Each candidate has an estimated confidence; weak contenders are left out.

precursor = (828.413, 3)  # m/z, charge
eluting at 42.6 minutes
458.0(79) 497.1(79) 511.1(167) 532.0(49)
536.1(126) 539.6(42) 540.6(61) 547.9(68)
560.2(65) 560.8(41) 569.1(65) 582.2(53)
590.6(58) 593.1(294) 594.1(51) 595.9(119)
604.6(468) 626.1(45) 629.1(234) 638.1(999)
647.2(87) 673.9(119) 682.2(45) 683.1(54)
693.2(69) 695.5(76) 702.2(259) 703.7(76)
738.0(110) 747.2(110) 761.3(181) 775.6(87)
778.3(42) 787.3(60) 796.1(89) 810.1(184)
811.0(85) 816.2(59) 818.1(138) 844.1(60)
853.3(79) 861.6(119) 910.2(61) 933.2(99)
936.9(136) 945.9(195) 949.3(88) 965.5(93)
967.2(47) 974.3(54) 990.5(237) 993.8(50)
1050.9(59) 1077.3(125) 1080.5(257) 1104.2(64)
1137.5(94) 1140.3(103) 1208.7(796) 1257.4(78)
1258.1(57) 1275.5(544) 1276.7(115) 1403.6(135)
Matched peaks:
- 638.1: y13++
- 1208.7: b12+
- 1275.5: y13+
- 604.6: b12++
- 593.1: y5+
- 702.2: y15++
- 1080.5: b10+
- 990.5: y10+
- 761.3: y7+
- 818.1: y8+
- 1403.6: y15+
- 536.1: y4+
- 1077.3: y11+
- 673.9: y14++
- 595.9: b12-H2O++
- 861.6: b18++
- 1276.7: y13+ M+1
- 747.2: b15++ or y23-H2O+++
- 933.2: y9+
- 1137.5: b11+
- 965.5: b21-H2O++
- 796.1: b7+
- 949.3: b9-H2O+
- 647.2: y6-NH3+
- 775.6: b16++
- 497.1: b4+
- 703.7: b14++
- 787.3: y17++
- 1050.9: y22++
- 974.3: b21++
- 993.8: y21++
- 967.2: b9+
Putative peptide: ILRNPSDNGIGAPTSGDGPAGPYTR, probability 99%
Mods: none
Monoisotopic mass: 2482.2201 Da
Bond coverage: 15 of 24
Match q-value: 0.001
Species: Mus musculus
Neutral mass: 2482.217 Da

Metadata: The protease used was trypsin. Acquisition: CID on Orbitrap Fusion Lumos. Fragments were measured at unit resolution, so match them within 0.5 m/z.